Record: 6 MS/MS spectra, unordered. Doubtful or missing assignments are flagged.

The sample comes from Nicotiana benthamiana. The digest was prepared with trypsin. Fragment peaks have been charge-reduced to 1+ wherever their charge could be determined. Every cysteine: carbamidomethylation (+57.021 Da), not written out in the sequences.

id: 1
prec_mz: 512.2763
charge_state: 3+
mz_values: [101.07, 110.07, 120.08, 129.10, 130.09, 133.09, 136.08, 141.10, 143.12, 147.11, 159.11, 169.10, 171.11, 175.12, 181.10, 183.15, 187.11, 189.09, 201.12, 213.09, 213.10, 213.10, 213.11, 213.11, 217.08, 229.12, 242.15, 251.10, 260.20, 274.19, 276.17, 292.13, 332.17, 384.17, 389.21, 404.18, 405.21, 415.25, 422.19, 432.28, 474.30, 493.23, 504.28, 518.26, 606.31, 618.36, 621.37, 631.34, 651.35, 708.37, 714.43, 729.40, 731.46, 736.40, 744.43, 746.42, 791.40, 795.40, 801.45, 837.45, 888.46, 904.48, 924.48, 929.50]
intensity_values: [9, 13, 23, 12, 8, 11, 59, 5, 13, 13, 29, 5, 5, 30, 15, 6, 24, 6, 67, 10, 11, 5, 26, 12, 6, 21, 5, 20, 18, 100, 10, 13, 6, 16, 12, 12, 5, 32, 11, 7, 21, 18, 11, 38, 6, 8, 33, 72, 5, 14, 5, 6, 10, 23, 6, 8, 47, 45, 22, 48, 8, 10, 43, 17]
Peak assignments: 175.12 (y(1)+ +R); 274.19 (y(2)+ +V); 744.43 (y(6)+); 801.45 (y(7)+ +G); 929.50 (y(9)+ +GA); 422.19 (b(3)+ +HFH); 493.23 (b(4)+ +A); 606.31 (b(5)+ +L); 332.17 (b(6)++ +G); 791.40 (b(8)+ +AG); 404.18 (b(3)-H2O+); 242.15 (ALG internal); 110.07 (imm. H); 120.08 (imm. F)
ID: HFHALGAGVIEEVR (0.60); else HFHALGAGIVEEVR (0.10)
Two adjacent residues could be the other way round.
Observed mass: 1533.807 Da

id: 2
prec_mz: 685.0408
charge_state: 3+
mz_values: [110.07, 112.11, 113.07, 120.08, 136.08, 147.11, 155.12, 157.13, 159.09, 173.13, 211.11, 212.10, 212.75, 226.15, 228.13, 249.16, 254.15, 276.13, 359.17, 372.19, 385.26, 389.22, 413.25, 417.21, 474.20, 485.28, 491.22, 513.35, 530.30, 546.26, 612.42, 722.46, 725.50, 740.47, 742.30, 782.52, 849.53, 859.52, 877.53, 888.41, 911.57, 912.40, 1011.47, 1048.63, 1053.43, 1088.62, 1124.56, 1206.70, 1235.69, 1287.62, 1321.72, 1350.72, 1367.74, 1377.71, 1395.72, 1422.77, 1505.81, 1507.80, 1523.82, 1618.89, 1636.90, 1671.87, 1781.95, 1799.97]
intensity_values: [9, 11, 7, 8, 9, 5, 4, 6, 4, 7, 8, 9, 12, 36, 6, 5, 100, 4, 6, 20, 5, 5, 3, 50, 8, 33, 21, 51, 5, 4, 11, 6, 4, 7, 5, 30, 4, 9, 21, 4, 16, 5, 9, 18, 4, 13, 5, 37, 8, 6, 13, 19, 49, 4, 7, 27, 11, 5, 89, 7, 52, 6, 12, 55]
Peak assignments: 147.11 (y(1)+ +K); 513.35 (y(4)+ +PLR); 612.42 (y(5)+ +V); 725.50 (y(6)+ +L); 782.52 (y(7)+ +G); 911.57 (y(8)+ +E); 1048.63 (y(9)+ +H); 1206.70 (y(11)+ +GT); 1321.72 (y(12)+ +D); 1422.77 (y(13)+ +T); 1523.82 (y(14)+ +T); 1636.90 (y(15)+ +L); 1799.97 (y(16)+ +Y); 254.15 (b(2)+ +(+26.02)-LN); 417.21 (b(3)+ +Y); 530.30 (b(4)+ +L); 1505.81 (y(14)-H2O+); 1618.89 (y(15)-H2O+); 1781.95 (y(16)-H2O+); 112.11 (a(1)+); 226.15 (a(2)+); 389.22 (a(3)+); 110.07 (imm. H); 136.08 (imm. Y)
ID: (+26.02)-LNYLTTDGTHEGLVPLRK (0.90)
Precursor error: +0.1 ppm
Observed mass: 2052.101 Da

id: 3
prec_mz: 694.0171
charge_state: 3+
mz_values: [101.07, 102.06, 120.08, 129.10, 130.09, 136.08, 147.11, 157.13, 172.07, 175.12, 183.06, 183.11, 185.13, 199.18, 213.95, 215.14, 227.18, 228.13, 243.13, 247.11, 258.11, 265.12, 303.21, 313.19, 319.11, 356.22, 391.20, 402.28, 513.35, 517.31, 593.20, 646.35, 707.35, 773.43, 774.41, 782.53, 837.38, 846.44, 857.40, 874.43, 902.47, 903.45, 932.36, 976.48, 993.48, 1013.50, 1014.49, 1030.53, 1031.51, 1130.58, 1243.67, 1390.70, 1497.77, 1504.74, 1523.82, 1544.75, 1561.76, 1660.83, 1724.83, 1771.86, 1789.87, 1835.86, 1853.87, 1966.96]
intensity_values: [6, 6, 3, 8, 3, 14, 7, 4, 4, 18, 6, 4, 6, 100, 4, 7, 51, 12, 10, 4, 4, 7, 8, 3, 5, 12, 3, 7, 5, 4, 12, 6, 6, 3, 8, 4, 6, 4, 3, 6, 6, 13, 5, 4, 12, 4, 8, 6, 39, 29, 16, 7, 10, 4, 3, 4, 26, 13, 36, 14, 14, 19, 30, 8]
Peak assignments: 175.12 (y(1)+ +R); 303.21 (y(2)+ +K); 402.28 (y(3)+ +V); 517.31 (y(4)+ +N(+0.98)); 646.35 (y(5)+ +E); 774.41 (y(6)+ +Q); 903.45 (y(7)+ +E); 1031.51 (y(8)+ +Q); 1130.58 (y(9)+ +V); 1243.67 (y(10)+ +L); 1390.70 (y(11)+ +M(+15.99)); 1504.74 (y(12)+ +N); 1561.76 (y(13)+ +G); 1724.83 (y(14)+ +Y); 1853.87 (y(15)+ +E); 1966.96 (y(16)+ +L); 227.18 (b(2)+ +LL); 356.22 (b(3)+ +E); 837.38 (b(7)+); 1013.50 (y(8)-H2O+); 1014.49 (y(8)-NH3+); 1497.77 (y(13)-CH4SO+); 1544.75 (y(13)-NH3+); 1660.83 (y(14)-CH4SO+); 1789.87 (y(15)-CH4SO+); 1835.86 (y(15)-H2O+); 199.18 (a(2)+); 172.07 (GN internal); 215.14 (LE-CO internal); 228.13 (VQ internal); 243.13 (LE internal); 258.11 (QE internal); 319.11 (GNM(+15.99) internal); 101.07 (imm. Q); 102.06 (imm. E); 136.08 (imm. Y)
ID: LLEYGNM(+15.99)LVQEQEN(+0.98)VKR (0.99)
Precursor error: -0.6 ppm
Observed mass: 2079.029 Da

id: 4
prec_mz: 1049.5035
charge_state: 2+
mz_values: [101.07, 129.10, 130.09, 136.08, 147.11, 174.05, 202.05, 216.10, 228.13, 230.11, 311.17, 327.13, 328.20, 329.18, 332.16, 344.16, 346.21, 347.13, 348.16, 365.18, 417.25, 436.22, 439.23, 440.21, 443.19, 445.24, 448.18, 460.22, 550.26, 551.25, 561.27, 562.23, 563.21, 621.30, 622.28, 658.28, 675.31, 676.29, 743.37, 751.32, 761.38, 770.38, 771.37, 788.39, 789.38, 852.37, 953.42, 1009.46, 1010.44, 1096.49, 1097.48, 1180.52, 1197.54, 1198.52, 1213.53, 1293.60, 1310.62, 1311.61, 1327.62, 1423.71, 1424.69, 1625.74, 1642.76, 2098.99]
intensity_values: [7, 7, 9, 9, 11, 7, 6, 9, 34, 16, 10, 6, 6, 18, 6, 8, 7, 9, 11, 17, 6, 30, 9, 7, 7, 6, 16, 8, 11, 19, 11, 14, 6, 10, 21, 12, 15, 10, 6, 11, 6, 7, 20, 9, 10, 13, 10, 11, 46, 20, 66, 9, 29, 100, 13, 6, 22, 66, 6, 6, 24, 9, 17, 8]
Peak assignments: 147.11 (y(1)+ +K); 365.18 (y(3)+ +M(+15.99)A); 1197.54 (y(11)+); 1310.62 (y(12)+ +I); 228.13 (b(2)+ +NL); 788.39 (b(7)+); 129.10 (y(1)-H2O+); 130.09 (y(1)-NH3+); 348.16 (y(3)-NH3+); 1180.52 (y(11)-NH3+); 1293.60 (y(12)-NH3+); 770.38 (b(7)-H2O+); 771.37 (b(7)-NH3+); 136.08 (imm. Y)
ID: NLVSWTSIISGYAM(+15.99)HGM(+15.99)AK (0.25); else NLVSWTSIISGYAMH(+15.99)GM(+15.99)AK (0.10)
The peaks do not settle the modification site.
Observed mass: 2096.992 Da

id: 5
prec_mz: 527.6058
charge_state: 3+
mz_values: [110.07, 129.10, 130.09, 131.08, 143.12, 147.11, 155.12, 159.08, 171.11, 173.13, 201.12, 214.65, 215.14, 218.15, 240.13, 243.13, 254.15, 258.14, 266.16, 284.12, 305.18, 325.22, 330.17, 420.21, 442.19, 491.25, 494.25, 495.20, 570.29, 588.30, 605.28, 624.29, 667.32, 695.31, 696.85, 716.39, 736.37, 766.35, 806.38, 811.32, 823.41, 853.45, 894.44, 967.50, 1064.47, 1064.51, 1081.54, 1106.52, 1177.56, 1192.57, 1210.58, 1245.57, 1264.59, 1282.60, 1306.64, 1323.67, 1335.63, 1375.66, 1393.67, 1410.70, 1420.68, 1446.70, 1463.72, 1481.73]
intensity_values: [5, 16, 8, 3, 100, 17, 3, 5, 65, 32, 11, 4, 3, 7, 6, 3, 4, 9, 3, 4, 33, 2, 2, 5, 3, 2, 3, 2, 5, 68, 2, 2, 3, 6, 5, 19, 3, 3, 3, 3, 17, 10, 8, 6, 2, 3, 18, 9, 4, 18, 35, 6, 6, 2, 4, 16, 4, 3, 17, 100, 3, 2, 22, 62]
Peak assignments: 147.11 (y(1)+ +K); 218.15 (y(2)+ +A); 305.18 (y(3)+ +S); 420.21 (y(4)+ +D); 491.25 (y(5)+ +A); 588.30 (y(6)+ +P); 716.39 (y(7)+ +K); 853.45 (y(8)+ +H); 967.50 (y(9)+ +N); 1081.54 (y(10)+ +N); 1210.58 (y(11)+ +E); 1323.67 (y(12)+ +I); 1410.70 (y(13)+ +S); 1481.73 (y(14)+ +A); 171.11 (b(2)+ +VA); 258.14 (b(3)+ +S); 129.10 (y(1)-H2O+); 130.09 (y(1)-NH3+); 201.12 (y(2)-NH3+); 570.29 (y(6)-H2O+); 1064.51 (y(10)-NH3+); 1192.57 (y(11)-H2O+); 1306.64 (y(12)-NH3+); 1393.67 (y(13)-NH3+); 696.85 (y(13)-H2O++); 1463.72 (y(14)-H2O+); 240.13 (b(3)-H2O+); 143.12 (a(2)+); 131.08 (AS-CO internal); 159.08 (AS internal); 215.14 (IE-CO internal); 243.13 (IE internal); 266.16 (HK internal); 284.12 (PAD internal); 330.17 (SIE internal); 442.19 (PADSA internal); 494.25 (NNHK internal); 495.20 (ENNH internal); 110.07 (imm. H)
ID: VASIENNHKPADSAK (0.75)
Observed mass: 1579.796 Da

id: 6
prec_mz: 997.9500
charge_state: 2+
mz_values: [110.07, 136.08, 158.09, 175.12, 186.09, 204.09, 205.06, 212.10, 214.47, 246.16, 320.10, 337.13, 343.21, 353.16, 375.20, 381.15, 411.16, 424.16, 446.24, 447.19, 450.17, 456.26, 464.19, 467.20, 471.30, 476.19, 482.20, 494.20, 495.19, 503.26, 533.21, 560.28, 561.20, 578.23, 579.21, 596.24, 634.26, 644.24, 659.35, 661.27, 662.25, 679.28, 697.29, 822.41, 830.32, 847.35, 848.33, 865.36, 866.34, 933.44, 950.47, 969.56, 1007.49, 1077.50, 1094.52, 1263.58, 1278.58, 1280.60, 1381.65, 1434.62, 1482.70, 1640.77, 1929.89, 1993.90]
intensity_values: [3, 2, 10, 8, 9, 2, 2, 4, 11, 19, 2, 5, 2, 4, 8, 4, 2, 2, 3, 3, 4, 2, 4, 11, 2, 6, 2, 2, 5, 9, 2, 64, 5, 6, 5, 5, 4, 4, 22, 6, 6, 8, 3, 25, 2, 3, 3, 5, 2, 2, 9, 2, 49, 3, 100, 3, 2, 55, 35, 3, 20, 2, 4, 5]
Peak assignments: 175.12 (y(1)+ +R); 246.16 (y(2)+ +A); 343.21 (y(3)+ +P); 471.30 (y(4)+ +K); 1434.62 (y(12)+); 205.06 (b(2)+ +M(+15.99)G); 447.19 (b(4)+ +LE); 560.28 (b(5)+ +I); 158.09 (y(1)-NH3+); 1993.90 (parent+)
ID: M(+15.99)GLEICDDDETIDKPAR at M+1 (0.30)
Observed mass: 1993.885 Da (M+1 peak)